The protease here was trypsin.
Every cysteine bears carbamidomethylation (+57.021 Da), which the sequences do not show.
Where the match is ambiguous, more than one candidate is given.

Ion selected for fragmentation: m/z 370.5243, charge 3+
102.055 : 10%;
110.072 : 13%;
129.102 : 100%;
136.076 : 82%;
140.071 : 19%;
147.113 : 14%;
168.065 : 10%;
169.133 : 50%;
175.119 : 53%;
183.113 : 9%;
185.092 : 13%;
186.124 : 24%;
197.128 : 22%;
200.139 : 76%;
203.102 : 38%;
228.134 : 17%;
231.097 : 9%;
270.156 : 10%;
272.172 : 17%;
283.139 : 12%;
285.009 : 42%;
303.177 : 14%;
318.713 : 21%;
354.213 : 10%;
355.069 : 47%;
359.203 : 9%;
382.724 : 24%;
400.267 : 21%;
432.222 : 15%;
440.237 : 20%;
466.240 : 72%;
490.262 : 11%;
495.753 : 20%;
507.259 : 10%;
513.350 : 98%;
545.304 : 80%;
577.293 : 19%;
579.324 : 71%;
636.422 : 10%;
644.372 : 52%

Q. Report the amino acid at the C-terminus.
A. Arginine (R).

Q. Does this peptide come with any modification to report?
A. No.

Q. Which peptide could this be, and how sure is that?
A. TEDGKIYQR 99%

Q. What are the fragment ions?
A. immonium E = 102.055; immonium Y = 136.076; y1 = 175.119; a2 = 203.102; b2 = 231.097; y2 = 303.177; y5++ = 354.213; y6++ = 382.724; y7++ = 440.237; y3 = 466.240; y8-H2O++ = 495.753; y4 = 579.324

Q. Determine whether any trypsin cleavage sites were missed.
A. 1 in total, after K5.